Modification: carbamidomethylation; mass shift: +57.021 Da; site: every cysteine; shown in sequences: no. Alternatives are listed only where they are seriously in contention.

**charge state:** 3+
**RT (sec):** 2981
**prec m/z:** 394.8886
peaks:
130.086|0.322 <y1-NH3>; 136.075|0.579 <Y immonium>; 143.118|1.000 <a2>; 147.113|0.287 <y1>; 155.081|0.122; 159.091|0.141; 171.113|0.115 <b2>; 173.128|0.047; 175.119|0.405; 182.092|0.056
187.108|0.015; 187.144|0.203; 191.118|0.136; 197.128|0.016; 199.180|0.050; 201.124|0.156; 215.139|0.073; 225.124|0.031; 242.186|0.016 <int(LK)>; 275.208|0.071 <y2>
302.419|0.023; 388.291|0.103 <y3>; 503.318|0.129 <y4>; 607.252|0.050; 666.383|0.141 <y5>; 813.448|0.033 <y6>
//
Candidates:
1. GLQAFYN[Deamidated]LKK (prob. 99%)
Calculated monoisotopic mass: 1181.6445 Da
Precursor error: -0.4 ppm
Matched intensity: 65%
Bonds covered: 7 of 9
Observed mass: 1181.644 Da
Residues whose order the peaks leave open: G1-L2, Q3-A4

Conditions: Digestion of the proteins employed trypsin. Run on Q Exactive.